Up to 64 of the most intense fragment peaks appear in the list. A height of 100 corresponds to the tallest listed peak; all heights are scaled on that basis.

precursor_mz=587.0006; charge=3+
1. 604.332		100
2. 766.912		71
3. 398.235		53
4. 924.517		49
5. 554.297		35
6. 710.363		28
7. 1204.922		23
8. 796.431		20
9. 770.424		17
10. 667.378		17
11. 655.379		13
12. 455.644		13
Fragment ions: 604.332: y9^2+, 766.912: y12^2+, 924.517: y7, 554.297: y4, 710.363: y11^2+, 796.431: y6, 667.378: y5
Putative peptide: LLLPDPWKEIPYFK 99%
Molecular formula: C89H131N17O20; Precursor mass error: +2.5 ppm; Matched intensity: 73%; Bonds covered: 7 of 13; Measured neutral mass: 1757.980 Da

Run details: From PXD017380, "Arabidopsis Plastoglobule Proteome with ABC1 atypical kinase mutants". Sample from Arabidopsis thaliana. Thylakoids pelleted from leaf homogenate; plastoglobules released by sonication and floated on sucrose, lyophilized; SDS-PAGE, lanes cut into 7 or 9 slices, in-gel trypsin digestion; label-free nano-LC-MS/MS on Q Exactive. The sample: strain: Col-0; time: 2.5 weeks growth; medium: soil, 16 hour photoperiod. Cleaved with trypsin. Which instrument? Q Exactive.